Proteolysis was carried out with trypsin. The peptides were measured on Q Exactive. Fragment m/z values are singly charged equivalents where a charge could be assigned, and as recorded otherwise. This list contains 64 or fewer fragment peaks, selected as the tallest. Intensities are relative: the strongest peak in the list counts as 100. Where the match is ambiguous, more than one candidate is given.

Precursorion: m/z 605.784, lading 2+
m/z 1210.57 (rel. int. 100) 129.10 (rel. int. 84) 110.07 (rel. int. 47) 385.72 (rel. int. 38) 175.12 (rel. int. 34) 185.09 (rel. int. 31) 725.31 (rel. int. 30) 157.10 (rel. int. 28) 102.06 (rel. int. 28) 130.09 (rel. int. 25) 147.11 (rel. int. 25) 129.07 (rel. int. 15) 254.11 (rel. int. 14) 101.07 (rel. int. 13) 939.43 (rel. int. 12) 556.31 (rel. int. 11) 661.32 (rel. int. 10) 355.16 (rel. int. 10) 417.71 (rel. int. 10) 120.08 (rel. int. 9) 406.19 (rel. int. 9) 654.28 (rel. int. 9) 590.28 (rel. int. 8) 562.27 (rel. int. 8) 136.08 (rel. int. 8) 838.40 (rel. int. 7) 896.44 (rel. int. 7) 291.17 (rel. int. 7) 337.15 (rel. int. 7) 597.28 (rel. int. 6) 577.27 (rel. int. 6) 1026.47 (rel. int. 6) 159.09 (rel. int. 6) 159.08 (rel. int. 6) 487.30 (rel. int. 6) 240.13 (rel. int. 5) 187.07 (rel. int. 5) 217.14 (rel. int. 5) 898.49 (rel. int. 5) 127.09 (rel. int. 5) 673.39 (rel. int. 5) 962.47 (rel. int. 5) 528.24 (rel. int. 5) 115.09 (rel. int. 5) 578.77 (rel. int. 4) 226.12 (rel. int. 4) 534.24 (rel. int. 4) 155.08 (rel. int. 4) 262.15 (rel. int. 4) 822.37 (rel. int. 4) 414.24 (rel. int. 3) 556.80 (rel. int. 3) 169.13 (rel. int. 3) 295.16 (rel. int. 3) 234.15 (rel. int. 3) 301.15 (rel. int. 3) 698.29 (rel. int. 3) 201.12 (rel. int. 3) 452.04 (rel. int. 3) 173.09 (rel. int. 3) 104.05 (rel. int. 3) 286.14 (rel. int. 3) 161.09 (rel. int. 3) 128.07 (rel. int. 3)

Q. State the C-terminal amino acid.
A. K, lysine.

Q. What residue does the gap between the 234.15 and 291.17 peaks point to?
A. A residue mass of 57.02, that of glycine (G), matches the observed gap of 57.02.

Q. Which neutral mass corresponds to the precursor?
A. The expression (m/z − 1.00728) × 2 evaluates to 1209.553 Da.

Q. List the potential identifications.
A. SPSTIATM(ox)N(deam)GSK - near certain

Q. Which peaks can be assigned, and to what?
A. M immonium at 104.05; y1-H2O at 129.10; y1-NH3 at 130.09; y1 at 147.11; a2 at 157.10; b2 at 185.09; y2 at 234.15; b3-H2O at 254.11; internal PST at 286.14; y3 at 291.17; b4-H2O at 355.16; y4 at 406.19; y11^2 at 562.27; y6-CH4SO at 590.28; precursor-NH3^2 at 597.28; y6 at 654.28; y7-CH4SO at 661.32; y7 at 725.31; y8 at 838.40; y10-CH4SO at 962.47; y10 at 1026.47

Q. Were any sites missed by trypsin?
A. None present.

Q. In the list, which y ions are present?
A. y1, y2, y3, y4, y6, y7, y8, y10 and y11.

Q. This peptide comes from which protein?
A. Uncharacterized protein (Tb10.70.5850, Q38C45), residues 87 to 98.

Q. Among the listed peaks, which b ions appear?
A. b2.